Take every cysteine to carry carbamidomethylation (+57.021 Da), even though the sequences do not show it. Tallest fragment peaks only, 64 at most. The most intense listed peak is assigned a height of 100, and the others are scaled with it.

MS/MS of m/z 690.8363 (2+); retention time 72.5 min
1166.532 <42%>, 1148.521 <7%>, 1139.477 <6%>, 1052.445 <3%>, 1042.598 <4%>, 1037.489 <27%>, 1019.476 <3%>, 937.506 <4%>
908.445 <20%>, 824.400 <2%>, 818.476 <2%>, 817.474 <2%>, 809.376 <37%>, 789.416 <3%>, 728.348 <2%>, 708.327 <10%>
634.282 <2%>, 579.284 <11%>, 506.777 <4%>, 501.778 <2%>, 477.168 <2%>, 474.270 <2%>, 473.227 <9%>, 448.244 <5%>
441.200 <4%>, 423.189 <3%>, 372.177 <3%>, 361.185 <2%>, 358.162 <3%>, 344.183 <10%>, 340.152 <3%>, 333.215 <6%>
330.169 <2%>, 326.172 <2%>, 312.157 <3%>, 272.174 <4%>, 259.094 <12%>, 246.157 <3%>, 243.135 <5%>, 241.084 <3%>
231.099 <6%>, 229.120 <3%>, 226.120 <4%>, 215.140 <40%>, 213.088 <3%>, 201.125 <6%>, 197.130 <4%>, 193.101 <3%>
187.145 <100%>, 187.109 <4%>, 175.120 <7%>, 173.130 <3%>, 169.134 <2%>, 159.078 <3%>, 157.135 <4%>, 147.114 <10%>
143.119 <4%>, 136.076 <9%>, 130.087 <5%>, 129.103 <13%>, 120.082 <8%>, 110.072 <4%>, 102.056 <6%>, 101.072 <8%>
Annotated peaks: 147.114 (y1), 333.215 (y3), 448.244 (y4), 579.284 (y5), 708.327 (y6), 809.376 (y7), 908.445 (y8), 1037.489 (y9), 1166.532 (y10), 215.140 (b2), 344.183 (b3), 473.227 (b4), 129.103 (y1-H2O), 130.087 (y1-NH3), 1019.476 (y9-H2O), 1148.521 (y10-H2O), 197.130 (b2-H2O), 326.172 (b3-H2O), 187.145 (a2), 173.130 (int VT-CO), 187.109 (int SV), 201.125 (int VT), 213.088 (int TE-H2O), 229.120 (int EV), 231.099 (int TE), 241.084 (int Q[+0.9840]E-H2O), 243.135 (int LQ[+0.9840]), 259.094 (int Q[+0.9840]E), 312.157 (int EVT-H2O), 330.169 (int EVT), 340.152 (int Q[+0.9840]EV-H2O), 358.162 (int Q[+0.9840]EV), 372.177 (int LQ[+0.9840]E), 477.168 (int TEMD), 102.056 (imm E)
First choice: TLQ[+0.9840]EVTEMDSVK, probability 0.99
PTMs: deamidation on Q3; Elemental formula: C57H97N13O24S; Monoisotopic mass: 1379.6490 Da; Error: +6.5 ppm; Backbone bonds with an ion: 9 of 11; From protein: Epiplakin (EPPK1, P58107); Protein's organism: Homo sapiens; Precursor neutral mass: 1379.658 Da

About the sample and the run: Organism of origin: Homo sapiens. The sample: material: saliva; clinical group: healthy. Peptides were generated by digestion with trypsin. Fragment ions were generated by HCD.